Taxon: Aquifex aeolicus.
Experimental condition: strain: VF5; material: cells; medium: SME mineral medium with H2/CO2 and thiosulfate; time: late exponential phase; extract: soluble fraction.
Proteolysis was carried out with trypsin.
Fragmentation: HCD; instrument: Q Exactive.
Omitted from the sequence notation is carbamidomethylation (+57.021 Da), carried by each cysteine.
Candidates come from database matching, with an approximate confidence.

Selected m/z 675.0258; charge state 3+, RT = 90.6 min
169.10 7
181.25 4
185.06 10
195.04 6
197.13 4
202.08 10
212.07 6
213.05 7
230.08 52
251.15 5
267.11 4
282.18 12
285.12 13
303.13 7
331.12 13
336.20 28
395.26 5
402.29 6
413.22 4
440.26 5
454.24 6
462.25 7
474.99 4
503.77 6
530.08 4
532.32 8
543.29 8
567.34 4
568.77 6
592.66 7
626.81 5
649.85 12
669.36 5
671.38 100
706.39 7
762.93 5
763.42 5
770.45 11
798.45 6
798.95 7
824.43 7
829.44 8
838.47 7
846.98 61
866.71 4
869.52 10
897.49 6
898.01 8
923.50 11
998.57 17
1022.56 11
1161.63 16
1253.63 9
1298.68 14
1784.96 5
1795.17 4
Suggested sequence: DNTPAIIHYEVVPGDRVK (0.99)
Modifications: none
Molecular formula: C90H143N25O28
Theoretical neutral mass: 2022.0534 Da
Bond coverage: 12 of 17
Protein's organism: Aquifex aeolicus
Residues the ladder does not order: D1-N2, P13-D15, R16-K18
Marked peaks: 671.38 [y6]; 846.98 [y15++]; 230.08 [b2]; 336.20 [y6++]; 998.57 [y9]; 1161.63 [y10]; 1298.68 [y11]; 331.12 [b3]; 282.18 [internal PAI]; 649.85 [y11++]; 770.45 [y7]; 202.08 [a2]; 869.52 [y8]; 1253.63 [b11]; 532.32 [internal PAIIH]; 798.95 [y14++ M+1]; 303.13 [a3]; 838.47 [y15-NH3++]; 213.05 [b2-NH3]; 169.10 [internal PA]; 706.39 [y12++]; 402.29 [y3]; 212.07 [b2-H2O]; 568.77 [b10-H2O++]; 798.45 [y14++]; 669.36 [p-NH3+++]; 251.15 [internal IH]; 395.26 [internal PAII]; 762.93 [y13++]; 197.13 [internal VP]